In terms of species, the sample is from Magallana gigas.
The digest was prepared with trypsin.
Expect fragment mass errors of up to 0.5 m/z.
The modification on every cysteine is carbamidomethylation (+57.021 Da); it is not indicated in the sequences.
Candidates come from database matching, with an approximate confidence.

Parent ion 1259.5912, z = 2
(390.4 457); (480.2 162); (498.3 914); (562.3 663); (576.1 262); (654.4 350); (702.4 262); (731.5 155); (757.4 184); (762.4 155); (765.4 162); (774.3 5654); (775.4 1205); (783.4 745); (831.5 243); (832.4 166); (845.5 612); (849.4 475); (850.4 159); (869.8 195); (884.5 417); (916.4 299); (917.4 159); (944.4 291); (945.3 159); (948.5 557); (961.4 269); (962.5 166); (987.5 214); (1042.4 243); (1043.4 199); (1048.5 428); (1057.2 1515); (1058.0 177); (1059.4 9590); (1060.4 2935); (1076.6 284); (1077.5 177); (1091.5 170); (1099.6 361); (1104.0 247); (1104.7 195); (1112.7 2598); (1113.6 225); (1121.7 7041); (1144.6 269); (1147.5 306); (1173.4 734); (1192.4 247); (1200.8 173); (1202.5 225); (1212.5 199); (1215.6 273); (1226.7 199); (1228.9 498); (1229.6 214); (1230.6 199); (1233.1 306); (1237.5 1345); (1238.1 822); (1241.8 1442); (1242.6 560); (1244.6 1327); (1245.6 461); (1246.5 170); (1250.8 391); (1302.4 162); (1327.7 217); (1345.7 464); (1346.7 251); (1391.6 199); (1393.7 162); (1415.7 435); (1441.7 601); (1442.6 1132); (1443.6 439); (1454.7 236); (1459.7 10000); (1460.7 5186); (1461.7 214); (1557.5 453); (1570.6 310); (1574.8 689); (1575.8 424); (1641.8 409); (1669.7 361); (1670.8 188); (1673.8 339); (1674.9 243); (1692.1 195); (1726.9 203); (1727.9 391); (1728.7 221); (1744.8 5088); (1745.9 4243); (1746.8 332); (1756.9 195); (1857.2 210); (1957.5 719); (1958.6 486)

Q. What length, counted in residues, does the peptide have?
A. The peptide has 24 residues.

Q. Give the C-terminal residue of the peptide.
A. It is arginine (R).

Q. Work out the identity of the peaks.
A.
562.3,b4
576.1,y6
762.4,y8
774.3,b6
775.4,b6 13C
845.5,b7
849.4,y9
850.4,y9 13C
916.4,a8
944.4,b8
945.3,b8 13C
948.5,y10
1042.4,b9-NH3
1043.4,b9-NH3 13C
1057.2,y21^2+
1059.4,b9
1060.4,b9 13C
1076.6,y11
1077.5,y11 13C
1112.7,y22-H2O^2+
1121.7,y22^2+
1147.5,y12
1173.4,b10
1244.6,y13
1245.6,y13 13C
1327.7,y14-H2O
1345.7,y14
1346.7,y14 13C
1441.7,y15-H2O
1442.6,b13
1443.6,b13 13C
1459.7,y15
1460.7,y15 13C
1570.6,b14
1574.8,y16
1575.8,y16 13C
1641.8,a15
1669.7,b15
1670.8,b15 13C
1673.8,y17
1674.9,y17 13C
1726.9,y18-H2O
1727.9,y18-NH3
1728.7,y18-NH3 13C
1744.8,y18
1745.9,y18 13C

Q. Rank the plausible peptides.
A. FEERPDAVDNTPAQVSVSGESGAR
Confidence in the match: 99%
Lower-ranked matches: none

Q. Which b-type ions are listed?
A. b4, b6, b7, b8, b9, b10, b13, b14 and b15.

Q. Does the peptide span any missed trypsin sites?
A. No.

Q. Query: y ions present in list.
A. y6, y8, y9, y10, y11, y12, y13, y14, y15, y16, y17, y18, y21 and y22.